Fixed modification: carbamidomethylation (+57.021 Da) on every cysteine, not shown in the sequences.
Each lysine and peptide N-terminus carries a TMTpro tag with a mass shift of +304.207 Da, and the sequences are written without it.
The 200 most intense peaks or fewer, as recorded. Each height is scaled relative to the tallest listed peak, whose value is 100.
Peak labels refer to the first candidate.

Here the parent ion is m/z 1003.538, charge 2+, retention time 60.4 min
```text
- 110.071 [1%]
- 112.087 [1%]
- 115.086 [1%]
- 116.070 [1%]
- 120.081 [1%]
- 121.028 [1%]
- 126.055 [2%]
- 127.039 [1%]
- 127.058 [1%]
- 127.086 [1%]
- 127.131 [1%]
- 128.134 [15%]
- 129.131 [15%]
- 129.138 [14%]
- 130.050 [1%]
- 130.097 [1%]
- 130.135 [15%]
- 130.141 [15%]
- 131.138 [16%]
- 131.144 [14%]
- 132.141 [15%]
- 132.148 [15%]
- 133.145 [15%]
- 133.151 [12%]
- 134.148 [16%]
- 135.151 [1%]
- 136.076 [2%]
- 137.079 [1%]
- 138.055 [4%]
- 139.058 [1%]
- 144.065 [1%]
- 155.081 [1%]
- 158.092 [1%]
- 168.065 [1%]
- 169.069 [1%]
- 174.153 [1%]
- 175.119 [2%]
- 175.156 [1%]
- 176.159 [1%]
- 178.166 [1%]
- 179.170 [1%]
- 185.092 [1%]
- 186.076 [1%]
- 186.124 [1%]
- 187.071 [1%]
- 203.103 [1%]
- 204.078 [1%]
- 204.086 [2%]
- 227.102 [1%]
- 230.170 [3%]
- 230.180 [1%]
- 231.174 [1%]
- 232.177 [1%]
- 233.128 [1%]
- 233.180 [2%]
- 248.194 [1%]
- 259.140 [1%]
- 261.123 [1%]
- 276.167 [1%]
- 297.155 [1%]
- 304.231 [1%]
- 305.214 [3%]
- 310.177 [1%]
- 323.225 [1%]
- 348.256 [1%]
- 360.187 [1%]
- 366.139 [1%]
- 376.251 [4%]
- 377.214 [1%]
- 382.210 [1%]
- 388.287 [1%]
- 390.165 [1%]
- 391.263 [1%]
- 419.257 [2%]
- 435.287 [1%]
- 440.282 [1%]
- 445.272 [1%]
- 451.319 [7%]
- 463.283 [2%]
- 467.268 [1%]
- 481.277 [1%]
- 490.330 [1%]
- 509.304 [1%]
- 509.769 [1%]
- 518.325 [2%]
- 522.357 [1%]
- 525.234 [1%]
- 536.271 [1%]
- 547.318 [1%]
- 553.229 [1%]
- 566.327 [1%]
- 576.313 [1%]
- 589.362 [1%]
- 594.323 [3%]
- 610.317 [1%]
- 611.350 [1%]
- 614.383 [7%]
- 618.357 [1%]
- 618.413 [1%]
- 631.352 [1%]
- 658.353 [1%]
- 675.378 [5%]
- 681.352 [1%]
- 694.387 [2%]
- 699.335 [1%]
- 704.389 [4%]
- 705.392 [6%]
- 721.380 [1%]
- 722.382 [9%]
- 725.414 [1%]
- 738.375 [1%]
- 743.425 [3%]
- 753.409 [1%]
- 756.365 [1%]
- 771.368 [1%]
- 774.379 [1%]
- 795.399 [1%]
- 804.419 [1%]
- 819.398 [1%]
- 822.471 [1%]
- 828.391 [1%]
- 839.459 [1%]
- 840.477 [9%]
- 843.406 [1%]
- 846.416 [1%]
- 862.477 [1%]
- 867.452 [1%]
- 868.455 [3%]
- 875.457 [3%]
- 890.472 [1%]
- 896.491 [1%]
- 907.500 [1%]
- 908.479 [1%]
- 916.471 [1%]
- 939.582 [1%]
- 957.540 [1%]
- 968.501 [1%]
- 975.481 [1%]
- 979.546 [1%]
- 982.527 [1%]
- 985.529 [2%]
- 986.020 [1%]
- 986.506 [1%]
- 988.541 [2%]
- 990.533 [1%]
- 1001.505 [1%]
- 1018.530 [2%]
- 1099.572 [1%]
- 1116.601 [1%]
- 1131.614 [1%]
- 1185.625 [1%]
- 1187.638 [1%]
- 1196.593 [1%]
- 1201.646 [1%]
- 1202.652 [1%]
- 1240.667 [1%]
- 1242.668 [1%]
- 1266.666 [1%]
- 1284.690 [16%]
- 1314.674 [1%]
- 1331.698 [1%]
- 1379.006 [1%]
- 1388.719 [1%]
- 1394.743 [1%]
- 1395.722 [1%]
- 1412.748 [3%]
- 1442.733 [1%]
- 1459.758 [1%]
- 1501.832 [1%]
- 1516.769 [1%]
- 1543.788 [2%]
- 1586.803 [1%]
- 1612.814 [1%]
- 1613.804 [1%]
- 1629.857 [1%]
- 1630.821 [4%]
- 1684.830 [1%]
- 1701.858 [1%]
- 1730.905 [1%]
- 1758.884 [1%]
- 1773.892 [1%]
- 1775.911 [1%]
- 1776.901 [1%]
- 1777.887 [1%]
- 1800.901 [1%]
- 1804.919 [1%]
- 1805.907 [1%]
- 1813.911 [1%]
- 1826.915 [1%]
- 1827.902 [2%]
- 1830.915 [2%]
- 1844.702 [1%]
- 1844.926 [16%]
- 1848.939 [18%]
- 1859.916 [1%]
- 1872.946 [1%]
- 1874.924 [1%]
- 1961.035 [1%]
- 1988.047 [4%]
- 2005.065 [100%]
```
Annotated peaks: 112.087 immonium R-17; 127.131 reporter; 128.134 reporter; 129.131 reporter; 129.138 reporter; 130.135 reporter; 130.141 reporter; 131.138 reporter; 131.144 reporter; 132.141 reporter; 132.148 reporter; 133.145 reporter; 133.151 reporter; 134.148 reporter; 135.151 reporter; 158.092 y_1-17; 175.119 y_1; 259.140 y_2-17; 276.167 y_2; 297.155 QPA internal; 305.214 cleaved tag; 348.256 a_1; 360.187 y_3-17; 376.251 b_1; 377.214 y_3; 435.287 a_2; 445.272 b_2-18; 463.283 b_2; 481.277 PAQIA internal; 547.318 y_5; 566.327 a_3; 576.313 b_3-18; 594.323 b_3; 610.317 PAQIAE internal; 618.357 y_6; 658.353 y_7-17; 675.378 y_7; 694.387 a_4; 722.382 b_4; 804.419 y_8; 862.477 a_6; 875.457 y_9; 890.472 b_6; 988.541 y_10; 990.533 a_7; 1001.505 b_7-17; 1018.530 b_7; 1099.572 y_11-17; 1116.601 y_11; 1131.614 b_8; 1185.625 b_9-17; 1187.638 y_12; 1202.652 b_9; 1284.690 y_13; 1314.674 b_10-17; 1331.698 b_10; 1388.719 b_11; 1394.743 y_14-18; 1395.722 y_14-17; 1412.748 y_14; 1442.733 b_12-17; 1459.758 b_12; 1516.769 b_13; 1543.788 y_15; 1613.804 y_16-17; 1629.857 b_14; 1630.821 y_16; 1730.905 b_15
Peptide matches: {"ASMQPAQIAEGAGITTR": "very strong, 99%"}
Chemical formula: C78[13C]7H145N23[15N]2O28S
Calculated mass: 2005.0587 Da
Share of listed intensity explained: 51%
Organism: Rattus norvegicus
Precursor neutral mass: 2005.061 Da
Stretches of unproven order: none

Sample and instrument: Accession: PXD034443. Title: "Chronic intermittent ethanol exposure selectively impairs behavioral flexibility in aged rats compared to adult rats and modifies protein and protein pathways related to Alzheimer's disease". Sample origin: Rattus norvegicus. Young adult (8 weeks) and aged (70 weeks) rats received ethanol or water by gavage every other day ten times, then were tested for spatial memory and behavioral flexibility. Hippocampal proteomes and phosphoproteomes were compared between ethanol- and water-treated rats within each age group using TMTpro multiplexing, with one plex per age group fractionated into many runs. Recorded for this sample: material: hippocampus; time: aged (70 weeks old at start); tmt mix: ethanol gavage and water gavage rats; fraction: 24. Digestion of the proteins employed trypsin. Instrument: Q Exactive HF.